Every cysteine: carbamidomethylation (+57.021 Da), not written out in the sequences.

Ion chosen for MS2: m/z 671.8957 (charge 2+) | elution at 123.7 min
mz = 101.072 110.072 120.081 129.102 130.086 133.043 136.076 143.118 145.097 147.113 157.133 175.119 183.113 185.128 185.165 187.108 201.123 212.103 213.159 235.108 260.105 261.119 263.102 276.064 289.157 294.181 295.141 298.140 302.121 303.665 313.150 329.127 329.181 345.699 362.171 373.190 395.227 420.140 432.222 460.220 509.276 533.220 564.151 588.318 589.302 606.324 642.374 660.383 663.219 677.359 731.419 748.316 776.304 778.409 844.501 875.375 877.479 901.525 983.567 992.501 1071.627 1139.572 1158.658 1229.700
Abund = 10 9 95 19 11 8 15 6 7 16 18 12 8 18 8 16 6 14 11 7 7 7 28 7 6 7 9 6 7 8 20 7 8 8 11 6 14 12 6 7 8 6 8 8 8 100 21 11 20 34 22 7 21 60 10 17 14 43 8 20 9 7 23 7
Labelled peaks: 901.525 y8, 1158.658 y11, 731.419 y6, 157.133 a2, 185.128 b2, 175.119 y1, 660.383 y5, 844.501 y7, 1071.627 y10, 329.181 b4, 1229.700 y12
Top candidate: IASGLGLAW[Oxidation]IIGR (likely)
Observed mass: 1341.777 Da

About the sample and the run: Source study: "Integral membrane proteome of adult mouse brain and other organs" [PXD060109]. The sample comes from Mus musculus. The sample: genotype: wild type; material: bladder; extract: integral membrane fraction (carbonate-extracted); time: adult. The digesting enzyme was trypsin.